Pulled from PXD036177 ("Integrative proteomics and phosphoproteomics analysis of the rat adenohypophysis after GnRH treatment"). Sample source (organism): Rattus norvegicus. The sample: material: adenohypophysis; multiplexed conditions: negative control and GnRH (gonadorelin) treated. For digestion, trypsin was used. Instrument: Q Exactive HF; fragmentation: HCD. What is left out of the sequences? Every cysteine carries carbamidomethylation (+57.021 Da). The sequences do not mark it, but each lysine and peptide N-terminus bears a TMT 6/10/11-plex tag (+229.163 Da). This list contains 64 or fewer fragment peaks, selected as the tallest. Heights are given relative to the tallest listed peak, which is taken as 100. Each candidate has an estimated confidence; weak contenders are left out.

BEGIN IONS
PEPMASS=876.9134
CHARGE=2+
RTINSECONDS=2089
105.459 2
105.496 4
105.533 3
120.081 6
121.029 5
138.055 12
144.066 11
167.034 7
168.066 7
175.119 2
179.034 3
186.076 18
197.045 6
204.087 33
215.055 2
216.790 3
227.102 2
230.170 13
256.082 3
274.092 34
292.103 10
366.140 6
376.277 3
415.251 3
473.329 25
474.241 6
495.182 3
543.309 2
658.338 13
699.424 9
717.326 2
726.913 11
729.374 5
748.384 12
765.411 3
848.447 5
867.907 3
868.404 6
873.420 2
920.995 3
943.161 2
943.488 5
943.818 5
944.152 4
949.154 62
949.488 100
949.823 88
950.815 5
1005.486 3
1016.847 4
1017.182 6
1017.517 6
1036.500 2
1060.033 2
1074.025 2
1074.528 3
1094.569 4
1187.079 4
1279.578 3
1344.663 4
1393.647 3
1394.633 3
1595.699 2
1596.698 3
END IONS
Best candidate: EDNEGVFNGSWGGR
ID confidence: 90%
Modified residues: only the fixed ones
Error: +3.2 ppm
Precursor neutral mass: 1751.812 Da
Stretches of unproven order: E1-D2, N3-E4, G5-V6, F7-G13
Identified fragments:
- intact tag, 230.170
- precursor-NH3^2, 868.404
- b2, 474.241
- immonium F, 120.081
- y12, 1279.578
- precursor-H2O^2, 867.907
- y1, 175.119
- b6, 873.420
- b4, 717.326
- y10, 1036.500